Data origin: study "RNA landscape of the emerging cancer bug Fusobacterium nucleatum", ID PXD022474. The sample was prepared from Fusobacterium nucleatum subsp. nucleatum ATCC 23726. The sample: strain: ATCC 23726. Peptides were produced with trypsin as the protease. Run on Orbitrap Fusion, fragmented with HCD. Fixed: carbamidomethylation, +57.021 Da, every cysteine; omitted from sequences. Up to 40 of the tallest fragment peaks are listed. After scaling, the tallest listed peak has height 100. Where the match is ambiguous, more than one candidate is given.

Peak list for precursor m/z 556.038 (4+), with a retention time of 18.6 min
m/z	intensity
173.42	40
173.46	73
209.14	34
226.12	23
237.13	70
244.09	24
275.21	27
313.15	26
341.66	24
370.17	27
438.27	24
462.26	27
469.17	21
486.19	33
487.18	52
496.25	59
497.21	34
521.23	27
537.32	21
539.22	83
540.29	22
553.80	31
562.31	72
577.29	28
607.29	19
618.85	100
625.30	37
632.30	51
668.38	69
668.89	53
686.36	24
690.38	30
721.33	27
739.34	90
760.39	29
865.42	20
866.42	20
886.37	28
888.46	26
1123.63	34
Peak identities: 275.21 y2 +KK, 438.27 y3 +Y, 1123.63 y9, 562.31 y9^2+, 618.85 y10^2+ +L, 668.38 y11^2+ +V, 237.13 b2 +HV, 496.25 b5 +TTG, 625.30 b6 +E, 313.15 b6^2+, 341.66 b7^2+ +G, 739.34 b8 +G, 370.17 b8^2+, 886.37 b9 +M[Oxidation], 553.80 y9-NH3^2+, 607.29 b6-H2O, 721.33 b8-H2O, 209.14 a2, 244.09 internal GEG
Proposed sequence: HVTTGEGGM[Oxidation]VLTNNKEVYKK (0.99)
Molecular formula: C95H157N27O32S
Calculated monoisotopic mass: 2220.1209 Da
Explained intensity: 53%
From protein: UDP-4-keto-6-deoxy-N-acetylglucosamine 4-aminotransferase (pseC, D5RFF7)
Residues: 185-204
Observed mass: 2220.123 Da